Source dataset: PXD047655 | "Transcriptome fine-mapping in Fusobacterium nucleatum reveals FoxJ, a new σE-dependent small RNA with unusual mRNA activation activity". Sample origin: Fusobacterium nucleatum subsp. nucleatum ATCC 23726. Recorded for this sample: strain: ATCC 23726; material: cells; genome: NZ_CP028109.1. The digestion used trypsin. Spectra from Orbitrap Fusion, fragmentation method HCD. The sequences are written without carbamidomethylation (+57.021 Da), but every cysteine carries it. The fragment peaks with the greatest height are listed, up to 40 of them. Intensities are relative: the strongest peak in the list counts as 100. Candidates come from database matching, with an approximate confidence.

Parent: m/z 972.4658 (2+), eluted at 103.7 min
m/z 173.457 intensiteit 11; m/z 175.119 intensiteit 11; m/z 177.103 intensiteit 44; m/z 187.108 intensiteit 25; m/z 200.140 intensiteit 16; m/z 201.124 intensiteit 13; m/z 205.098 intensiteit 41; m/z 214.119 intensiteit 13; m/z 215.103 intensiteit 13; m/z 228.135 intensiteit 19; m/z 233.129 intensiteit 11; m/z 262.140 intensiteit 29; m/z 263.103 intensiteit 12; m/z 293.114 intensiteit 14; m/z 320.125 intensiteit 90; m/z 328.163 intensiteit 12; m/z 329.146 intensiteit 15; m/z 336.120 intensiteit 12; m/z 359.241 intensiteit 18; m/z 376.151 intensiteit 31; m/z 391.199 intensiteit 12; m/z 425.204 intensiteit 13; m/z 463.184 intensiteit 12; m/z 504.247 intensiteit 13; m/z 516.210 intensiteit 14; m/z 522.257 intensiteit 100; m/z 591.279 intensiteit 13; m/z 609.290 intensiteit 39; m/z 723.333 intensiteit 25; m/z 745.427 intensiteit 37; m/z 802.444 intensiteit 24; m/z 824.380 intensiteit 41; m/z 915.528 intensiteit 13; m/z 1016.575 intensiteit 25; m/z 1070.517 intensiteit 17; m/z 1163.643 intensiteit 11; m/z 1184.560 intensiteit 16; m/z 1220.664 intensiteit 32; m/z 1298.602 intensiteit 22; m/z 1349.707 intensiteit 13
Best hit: GFDVNLNNVFTNSPYDK
Reliability: 99%
Competing matches: none found
PTMs: none
Calculated mass: 1942.9061 Da
Share of listed intensity explained: 73%
Bond coverage: 11 of 16
Source protein: Uncharacterized protein (HMPREF0397_0701, D5RBW6)
Protein positions: 678-694
Precursor neutral mass: 1942.917 Da
Stretches of unproven order: G1-F2, V4-L6, V9-F10, D16-K17
Fragment ions: {"y2": 262.140, "y3": 425.204, "y4": 522.257, "y5": 609.290, "y6": 723.333, "y7": 824.380, "y9": 1070.517, "y10": 1184.560, "y11": 1298.602, "b2": 205.098, "b3": 320.125, "y4-H2O": 504.247, "y5-H2O": 591.279, "b5-NH3": 516.210, "a2": 177.103, "DV-CO internal": 187.108, "NL-CO internal": 200.140, "VN internal": 214.119, "DV internal": 215.103, "NL internal": 228.135, "FD internal": 263.103, "NNV internal": 328.163, "DVN internal": 329.146, "PYD internal": 376.151, "SPYD internal": 463.184}